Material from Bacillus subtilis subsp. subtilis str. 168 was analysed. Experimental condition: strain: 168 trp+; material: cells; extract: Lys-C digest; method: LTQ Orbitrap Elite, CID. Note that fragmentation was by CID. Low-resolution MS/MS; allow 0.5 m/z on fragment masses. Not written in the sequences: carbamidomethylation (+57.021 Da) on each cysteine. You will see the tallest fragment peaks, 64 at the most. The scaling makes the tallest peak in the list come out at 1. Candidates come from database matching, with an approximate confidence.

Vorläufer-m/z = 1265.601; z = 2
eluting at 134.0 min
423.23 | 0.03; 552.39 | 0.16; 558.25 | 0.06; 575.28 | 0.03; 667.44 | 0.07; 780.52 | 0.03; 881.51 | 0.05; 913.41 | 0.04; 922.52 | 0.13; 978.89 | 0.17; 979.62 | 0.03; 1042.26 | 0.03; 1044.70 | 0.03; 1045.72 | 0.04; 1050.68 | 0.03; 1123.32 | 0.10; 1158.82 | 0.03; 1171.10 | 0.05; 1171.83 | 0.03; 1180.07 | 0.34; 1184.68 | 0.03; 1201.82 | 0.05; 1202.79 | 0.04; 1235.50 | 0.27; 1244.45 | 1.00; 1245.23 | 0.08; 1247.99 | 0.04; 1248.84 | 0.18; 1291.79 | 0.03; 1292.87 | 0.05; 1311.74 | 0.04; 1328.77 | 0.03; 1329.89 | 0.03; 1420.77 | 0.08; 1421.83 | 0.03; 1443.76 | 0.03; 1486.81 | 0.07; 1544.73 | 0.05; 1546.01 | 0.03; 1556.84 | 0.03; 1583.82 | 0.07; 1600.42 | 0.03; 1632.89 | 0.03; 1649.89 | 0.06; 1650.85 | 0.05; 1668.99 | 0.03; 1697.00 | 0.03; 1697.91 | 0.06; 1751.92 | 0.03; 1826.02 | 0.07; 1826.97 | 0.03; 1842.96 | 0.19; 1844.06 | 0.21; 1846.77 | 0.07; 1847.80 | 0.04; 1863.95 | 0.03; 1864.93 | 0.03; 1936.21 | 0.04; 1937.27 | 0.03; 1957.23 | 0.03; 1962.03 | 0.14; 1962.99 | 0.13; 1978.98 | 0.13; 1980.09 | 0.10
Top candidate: (carb)-ELCELPSNWRSAYTLDEYLK
ID confidence: 0.90
Other candidates: none
Theoretical neutral mass: 2529.1846 Da; Bond coverage: 12 of 19; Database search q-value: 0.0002; Observed mass: 2529.187 Da; Residues the ladder does not order: C3-E4, P6-N8, W9-R10, S11-A12, Y18-K20
Fragment annotation:
423.23,y3
552.39,y4
558.25,b4-NH3
575.28,b4
667.44,y5
780.52,y6
881.51,y7
978.89,y16^2
1044.70,y8
1123.32,y18^2
1180.07,y19^2
1184.68,y10-H2O
1311.74,b10-NH3
1328.77,b10
1329.89,b10 iso1
1486.81,b12
1544.73,y12
1632.89,b13-NH3
1649.89,b13
1650.85,b13 iso1
1826.02,y15-NH3
1826.97,y15-NH3 iso1
1842.96,y15
1844.06,y15 iso1
1863.95,b15
1864.93,b15 iso1
1962.03,b16-NH3
1962.99,b16-NH3 iso1
1978.98,b16
1980.09,b16 iso1